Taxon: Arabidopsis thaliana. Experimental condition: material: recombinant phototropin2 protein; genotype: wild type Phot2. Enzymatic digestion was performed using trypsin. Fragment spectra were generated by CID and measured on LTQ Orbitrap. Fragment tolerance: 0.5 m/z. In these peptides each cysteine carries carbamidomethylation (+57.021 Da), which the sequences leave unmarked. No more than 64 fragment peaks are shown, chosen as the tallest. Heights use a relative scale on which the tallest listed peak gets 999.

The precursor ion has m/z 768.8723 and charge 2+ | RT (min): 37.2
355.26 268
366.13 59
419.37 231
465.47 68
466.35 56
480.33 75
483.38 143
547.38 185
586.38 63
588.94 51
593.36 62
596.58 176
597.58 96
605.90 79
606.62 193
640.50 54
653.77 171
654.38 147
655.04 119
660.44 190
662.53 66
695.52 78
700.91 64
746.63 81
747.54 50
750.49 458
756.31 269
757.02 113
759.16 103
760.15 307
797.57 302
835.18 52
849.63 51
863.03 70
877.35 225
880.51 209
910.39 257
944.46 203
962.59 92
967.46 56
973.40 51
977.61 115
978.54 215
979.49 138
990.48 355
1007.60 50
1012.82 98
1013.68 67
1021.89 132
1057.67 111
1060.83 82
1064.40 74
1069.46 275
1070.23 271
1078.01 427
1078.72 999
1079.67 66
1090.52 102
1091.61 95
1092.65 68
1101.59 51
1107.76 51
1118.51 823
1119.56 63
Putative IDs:
- FW[+31.9898]NIFHLQPM[+15.9949]R (confidence 40%)
- FW[+31.9898]NLFHLQPM[+15.9949]R (confidence 40%)
- FW[+31.9898]NIFHLQP[+15.9949]MR (confidence 5%)
Measured neutral mass: 1535.730 Da
Peak annotations for the first candidate: 1118.51 b8, 990.48 b7, 760.15 precursor-H2O^2+, 797.57 y6, 419.37 y3, 877.35 b6, 944.46 y7, 660.44 y5, 547.38 y4, 1057.67 y8, 695.52 y10^2+, 480.33 b3, 586.38 y9^2+, 1119.56 b8 M+1, 593.36 b4, 366.13 b2, 1101.59 b8-NH3, 973.40 b7-NH3